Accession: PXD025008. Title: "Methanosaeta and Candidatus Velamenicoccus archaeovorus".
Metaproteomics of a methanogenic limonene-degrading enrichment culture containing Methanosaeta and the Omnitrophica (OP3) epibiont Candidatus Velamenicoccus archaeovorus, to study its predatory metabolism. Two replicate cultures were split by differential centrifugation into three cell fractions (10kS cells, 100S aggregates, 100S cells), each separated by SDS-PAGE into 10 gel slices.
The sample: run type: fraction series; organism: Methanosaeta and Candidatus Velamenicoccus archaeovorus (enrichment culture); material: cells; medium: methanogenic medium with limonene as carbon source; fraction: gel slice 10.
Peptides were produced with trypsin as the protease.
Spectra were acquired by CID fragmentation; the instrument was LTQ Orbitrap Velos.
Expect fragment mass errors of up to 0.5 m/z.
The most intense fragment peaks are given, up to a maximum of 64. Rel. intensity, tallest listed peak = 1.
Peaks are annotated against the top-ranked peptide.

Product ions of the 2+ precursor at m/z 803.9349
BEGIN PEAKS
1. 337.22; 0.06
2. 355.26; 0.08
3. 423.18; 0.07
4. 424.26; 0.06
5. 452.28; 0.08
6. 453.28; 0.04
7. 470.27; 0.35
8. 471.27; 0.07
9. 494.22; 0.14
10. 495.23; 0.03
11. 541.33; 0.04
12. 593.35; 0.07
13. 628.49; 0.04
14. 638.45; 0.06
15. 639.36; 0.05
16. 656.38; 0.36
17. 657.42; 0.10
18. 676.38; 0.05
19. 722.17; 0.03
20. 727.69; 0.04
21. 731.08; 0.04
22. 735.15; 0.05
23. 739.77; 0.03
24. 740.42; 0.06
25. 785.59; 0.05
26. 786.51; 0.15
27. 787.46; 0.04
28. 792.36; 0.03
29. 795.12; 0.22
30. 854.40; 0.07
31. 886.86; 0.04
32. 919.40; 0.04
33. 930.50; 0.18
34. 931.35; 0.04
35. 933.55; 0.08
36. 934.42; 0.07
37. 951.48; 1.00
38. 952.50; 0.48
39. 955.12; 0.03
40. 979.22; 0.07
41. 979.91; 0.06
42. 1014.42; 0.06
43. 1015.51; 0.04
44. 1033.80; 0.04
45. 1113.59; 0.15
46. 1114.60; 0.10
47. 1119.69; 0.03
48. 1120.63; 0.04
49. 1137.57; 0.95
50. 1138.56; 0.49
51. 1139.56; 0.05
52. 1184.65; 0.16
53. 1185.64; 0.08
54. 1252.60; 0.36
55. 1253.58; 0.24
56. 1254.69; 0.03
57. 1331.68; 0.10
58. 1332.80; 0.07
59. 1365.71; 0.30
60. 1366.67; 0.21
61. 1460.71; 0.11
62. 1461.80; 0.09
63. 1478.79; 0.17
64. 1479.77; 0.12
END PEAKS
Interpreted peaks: 337.22 b3-H2O | 355.26 b3 | 423.18 y3 | 452.28 b4-H2O | 470.27 b4 | 471.27 b4 iso1 | 494.22 y4 | 495.23 y4 iso1 | 593.35 y5 | 628.49 a5 | 638.45 b5-H2O | 656.38 b5 | 657.42 b5 iso1 | 740.42 y6 | 795.12 prec-H2O++ | 854.40 y7 | 933.55 y8-H2O | 951.48 y8 | 952.50 y8 iso1 | 1014.42 b8 | 1015.51 b8 iso1 | 1113.59 b9 | 1114.60 b9 iso1 | 1119.69 y9-H2O | 1120.63 y9-NH3 | 1137.57 y9 | 1138.56 y9 iso1 | 1184.65 b10 | 1185.64 b10 iso1 | 1252.60 y10 | 1253.58 y10 iso1 | 1331.68 b11 | 1332.80 b11 iso1 | 1365.71 y11 | 1366.67 y11 iso1 | 1460.71 b12 | 1461.80 b12 iso1 | 1478.79 y12 | 1479.77 y12 iso1
Shortlist:
1) KLIDWPNFVAFEK	near certain, 99%
Elemental formula: C79H115N17O19
Calculated monoisotopic mass: 1605.8555 Da
Precursor mass error: -0.2 ppm
Backbone bonds with an ion: 12 of 12
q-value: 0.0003
Measured neutral mass: 1605.855 Da
Stretches of unproven order: none